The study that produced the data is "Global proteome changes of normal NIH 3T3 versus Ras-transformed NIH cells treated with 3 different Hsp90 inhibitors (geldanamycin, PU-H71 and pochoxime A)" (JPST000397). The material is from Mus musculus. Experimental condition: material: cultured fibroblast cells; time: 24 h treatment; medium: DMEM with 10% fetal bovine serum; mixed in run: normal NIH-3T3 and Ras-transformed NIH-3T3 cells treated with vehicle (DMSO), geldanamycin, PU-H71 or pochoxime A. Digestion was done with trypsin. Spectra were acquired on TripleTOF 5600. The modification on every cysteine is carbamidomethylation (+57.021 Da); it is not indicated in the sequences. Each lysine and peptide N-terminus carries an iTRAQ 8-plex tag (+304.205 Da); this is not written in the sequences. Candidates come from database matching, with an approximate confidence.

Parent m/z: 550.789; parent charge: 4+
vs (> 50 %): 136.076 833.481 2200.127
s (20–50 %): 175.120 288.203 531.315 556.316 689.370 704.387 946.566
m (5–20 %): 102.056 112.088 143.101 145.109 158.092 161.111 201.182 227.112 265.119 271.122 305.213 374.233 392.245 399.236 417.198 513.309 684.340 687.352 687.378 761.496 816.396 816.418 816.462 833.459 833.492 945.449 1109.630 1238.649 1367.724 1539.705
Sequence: SRLGDLYEEEMRELR 0.99
Modified residues: only the fixed ones
Calculated mass: 2199.1261 Da
Explained intensity: 71%
Cleavages seen: 9 of 14
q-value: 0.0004
Source protein: Vimentin (Vim, P20152)
Stretches of unproven order: R2-L3, G4-D5, M11-E13
Ion assignments: 102.056 (imm E); 112.088 (imm R-17); 136.076 (imm Y); 158.092 (y1-17); 175.120 (y1); 288.203 (y2); 305.213 (intact tag); 392.245 (b1); 399.236 (y3-18); 531.315 (b2-17); 556.316 (y4-17); 684.340 (y10^2); 704.387 (y5); 816.396 (y6-17); 816.462 (b5-17); 833.481 (b5); 945.449 (y7-17); 946.566 (b6); 1109.630 (b7); 1367.724 (b9); 1539.705 (y12); 2200.127 (parent)